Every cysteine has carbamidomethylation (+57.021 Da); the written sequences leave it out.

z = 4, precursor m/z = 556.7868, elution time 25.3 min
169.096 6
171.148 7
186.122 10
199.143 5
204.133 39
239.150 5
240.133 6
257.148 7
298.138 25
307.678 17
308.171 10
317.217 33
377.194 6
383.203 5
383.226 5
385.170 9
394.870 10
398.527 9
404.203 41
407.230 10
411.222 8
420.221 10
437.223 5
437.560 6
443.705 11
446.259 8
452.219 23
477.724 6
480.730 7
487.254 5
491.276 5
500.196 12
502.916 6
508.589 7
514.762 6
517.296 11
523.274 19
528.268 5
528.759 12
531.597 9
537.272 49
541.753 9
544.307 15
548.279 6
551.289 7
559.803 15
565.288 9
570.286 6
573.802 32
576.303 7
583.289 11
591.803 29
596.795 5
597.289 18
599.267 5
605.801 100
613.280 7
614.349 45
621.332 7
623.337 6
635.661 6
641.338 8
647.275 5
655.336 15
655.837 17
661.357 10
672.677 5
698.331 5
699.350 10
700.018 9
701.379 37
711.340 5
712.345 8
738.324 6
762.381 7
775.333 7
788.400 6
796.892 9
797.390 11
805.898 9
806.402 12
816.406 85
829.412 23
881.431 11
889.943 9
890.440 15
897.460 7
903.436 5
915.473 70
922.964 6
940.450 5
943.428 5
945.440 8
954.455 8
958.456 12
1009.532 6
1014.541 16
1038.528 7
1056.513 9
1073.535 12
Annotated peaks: 204.133 = y2+ +GK; 317.217 = y3+ +I; 446.259 = y4+ +E; 517.296 = y5+ +A; 614.349 = y6+ +P; 307.678 = y6++; 701.379 = y7+ +S; 816.406 = y8+ +D; 915.473 = y9+ +V; 1014.541 = y10+ +V; 576.303 = y11++ +H; 661.357 = y13++ +GI; 699.350 = y19+++; 788.400 = b6+; 903.436 = b7+ +N[+0.9840]; 452.219 = b7++; 480.730 = b8++ +G; 1073.535 = b9+ +I; 537.272 = b9++; 605.801 = b10++ +H; 404.203 = b10+++; 655.336 = b11++ +V; 437.223 = b11+++; 762.381 = b13++ +VD; 508.589 = b13+++; 805.898 = b14++ +S; 889.943 = b16++ +PA; 954.455 = b17++ +E; 186.122 = y2-H2O+; 897.460 = y9-H2O+; 239.150 = b2-H2O+; 240.133 = b2-NH3+; 443.705 = b7-NH3++; 943.428 = b8-NH3+; 1009.532 = b9-CH4SO+; 1056.513 = b9-NH3+; 528.268 = b9-H2O++; 528.759 = b9-NH3++; 596.795 = b10-H2O++; 597.289 = b10-NH3++; 796.892 = b14-H2O++; 797.390 = b14-NH3++; 881.431 = b16-NH3++; 169.096 = internal-PA; 171.148 = internal-VV-CO; 199.143 = internal-VV; 298.138 = internal-PAE; 308.171 = internal-GIH; 385.170 = internal-SPAE; 411.222 = internal-PAEI; 437.560 = b11+++ isotope; 655.837 = b11++ isotope; 806.402 = b14++ isotope; 890.440 = b16++ isotope
Top hit: KQIM[+15.9949]RDN[+0.9840]GIHVVDSPAEIGK (98%)
Modifications: oxidation on M4 and deamidation on N7
Chemical formula: C94H158N28O32S
Monoisotopic mass: 2223.1318 Da
Error: -6.1 ppm
Share of listed intensity explained: 69%
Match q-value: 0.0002
Taxon: Flavobacterium johnsoniae
Neutral mass: 2223.118 Da
Stretches of unproven order: Q2-D6, G19-K20

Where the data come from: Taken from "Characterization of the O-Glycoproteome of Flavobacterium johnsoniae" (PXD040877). Sample from Flavobacterium johnsoniae UW101. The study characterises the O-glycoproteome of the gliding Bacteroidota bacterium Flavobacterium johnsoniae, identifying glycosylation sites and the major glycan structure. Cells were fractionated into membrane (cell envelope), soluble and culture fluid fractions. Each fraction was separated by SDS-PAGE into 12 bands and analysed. The proteins had been digested by trypsin. Instrument for these spectra: Orbitrap Fusion Lumos.